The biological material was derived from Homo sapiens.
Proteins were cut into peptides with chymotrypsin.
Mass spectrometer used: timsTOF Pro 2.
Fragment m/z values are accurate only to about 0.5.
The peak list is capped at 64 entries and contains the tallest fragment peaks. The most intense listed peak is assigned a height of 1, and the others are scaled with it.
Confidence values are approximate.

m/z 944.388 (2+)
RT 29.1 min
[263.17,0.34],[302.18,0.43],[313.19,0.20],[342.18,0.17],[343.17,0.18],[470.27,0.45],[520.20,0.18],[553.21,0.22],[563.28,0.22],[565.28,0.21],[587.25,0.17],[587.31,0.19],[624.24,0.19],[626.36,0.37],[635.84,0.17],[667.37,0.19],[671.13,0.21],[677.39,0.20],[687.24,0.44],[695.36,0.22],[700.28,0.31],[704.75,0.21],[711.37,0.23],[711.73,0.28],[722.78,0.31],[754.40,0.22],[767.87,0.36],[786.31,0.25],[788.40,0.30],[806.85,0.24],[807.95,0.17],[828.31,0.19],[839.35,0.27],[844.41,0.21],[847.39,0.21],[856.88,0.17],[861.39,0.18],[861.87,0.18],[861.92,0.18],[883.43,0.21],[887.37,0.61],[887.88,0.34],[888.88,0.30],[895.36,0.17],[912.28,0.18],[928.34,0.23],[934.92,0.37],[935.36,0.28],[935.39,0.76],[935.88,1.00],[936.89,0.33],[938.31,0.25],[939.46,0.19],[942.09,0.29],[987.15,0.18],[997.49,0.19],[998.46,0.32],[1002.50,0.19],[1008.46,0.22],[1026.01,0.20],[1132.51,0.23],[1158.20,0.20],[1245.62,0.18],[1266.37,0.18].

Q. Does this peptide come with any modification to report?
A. No, there is none to report.

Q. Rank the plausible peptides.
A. NPFDDDGEDEGARPAPW
Confidence: 99%

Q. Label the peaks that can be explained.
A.
302.18: y2
342.18: b3-NH3
470.27: y4
626.36: y5
687.24: b6-NH3
754.40: y7
883.43: y8
887.37: y16++
935.88: parent-H2O++
998.46: y9

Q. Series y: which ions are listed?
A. y2, y4, y5, y7, y8, y9 and y16.

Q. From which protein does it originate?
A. Synaptosomal-associated protein 29 (SNAP29, O95721), residues 9 to 25.

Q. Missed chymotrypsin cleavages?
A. Cleavage was missed after F3, for a total of 1.

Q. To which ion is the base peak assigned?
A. The annotation at m/z 935.88 is parent-H2O++, which stands for the whole peptide after loss of water.